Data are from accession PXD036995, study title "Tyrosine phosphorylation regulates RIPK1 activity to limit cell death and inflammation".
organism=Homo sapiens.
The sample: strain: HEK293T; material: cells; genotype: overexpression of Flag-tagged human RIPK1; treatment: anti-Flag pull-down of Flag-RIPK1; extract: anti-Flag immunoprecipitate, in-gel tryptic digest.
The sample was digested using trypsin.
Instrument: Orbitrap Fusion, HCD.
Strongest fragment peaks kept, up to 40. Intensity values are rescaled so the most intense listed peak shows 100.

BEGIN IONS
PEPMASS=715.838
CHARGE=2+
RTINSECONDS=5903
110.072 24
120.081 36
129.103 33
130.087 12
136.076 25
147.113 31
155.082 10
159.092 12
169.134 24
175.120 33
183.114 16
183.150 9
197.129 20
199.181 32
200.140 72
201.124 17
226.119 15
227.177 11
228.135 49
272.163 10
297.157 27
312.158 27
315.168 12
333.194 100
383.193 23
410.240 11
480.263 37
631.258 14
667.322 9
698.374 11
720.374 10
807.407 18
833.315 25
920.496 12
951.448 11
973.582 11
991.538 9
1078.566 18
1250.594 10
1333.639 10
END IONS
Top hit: NLSLAVSDC(triox)FWK
Probability: 0.90
Not ruled out: nothing close
Modified residues: trioxidation on C9 | Molecular formula: C63H95N15O21S | Calculated mass: 1429.6548 Da | Intensity explained: 57% | Backbone bonds with an ion: 7 of 11 | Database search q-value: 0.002 | Species: Homo sapiens | Observed mass: 1429.661 Da | Order taken from the database: N1-L2, L4-V6, S7-D8
Fragment annotation:
immonium F: 120.081
y1-H2O: 129.103
y1-NH3: 130.087
y1: 147.113
immonium W: 159.092
int(LS-H2O): 183.114
a2: 200.140
int(LS): 201.124
b2: 228.135
int(SLA): 272.163
b3-H2O: 297.157
b3: 315.168
y2: 333.194
b4-H2O: 410.240
y3: 480.263
y4: 631.258
y6: 833.315